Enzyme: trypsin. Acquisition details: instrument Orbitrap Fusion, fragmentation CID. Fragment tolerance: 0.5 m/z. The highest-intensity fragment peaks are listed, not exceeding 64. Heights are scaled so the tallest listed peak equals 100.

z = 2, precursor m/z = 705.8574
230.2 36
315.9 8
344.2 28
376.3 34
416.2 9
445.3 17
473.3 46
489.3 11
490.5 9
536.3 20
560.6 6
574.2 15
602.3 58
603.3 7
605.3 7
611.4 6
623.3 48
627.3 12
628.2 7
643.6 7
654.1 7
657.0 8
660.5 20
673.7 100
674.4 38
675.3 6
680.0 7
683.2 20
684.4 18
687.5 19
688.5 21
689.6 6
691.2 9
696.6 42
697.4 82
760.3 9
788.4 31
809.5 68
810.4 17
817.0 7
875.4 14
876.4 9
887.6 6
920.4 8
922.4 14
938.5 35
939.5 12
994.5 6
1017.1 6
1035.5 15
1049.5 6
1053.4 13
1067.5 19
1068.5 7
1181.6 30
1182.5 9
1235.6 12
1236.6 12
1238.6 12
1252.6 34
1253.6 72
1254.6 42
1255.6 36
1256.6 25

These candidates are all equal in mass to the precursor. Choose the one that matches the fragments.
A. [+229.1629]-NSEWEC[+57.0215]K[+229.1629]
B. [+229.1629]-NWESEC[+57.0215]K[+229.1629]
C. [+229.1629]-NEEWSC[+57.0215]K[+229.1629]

[+229.1629]-NEEWSC[+57.0215]K[+229.1629], candidate C. Count the b and y ions that match: 8 for A, 6 for B and 12 for C.

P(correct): 99%
Peak identities:
b1	344.2
y1	376.3
a2	445.3
b2	473.3
y2	536.3
a3	574.2
b3	602.3
b3 M+1	603.3
y3-18	605.3
y3	623.3
precursor-18(2+)	696.6
b4	788.4
y4	809.5
y4 M+1	810.4
b5	875.4
b5 M+1	876.4
y5-18	920.4
y5	938.5
y5 M+1	939.5
b6	1035.5
y6-18	1049.5
y6	1067.5
y6 M+1	1068.5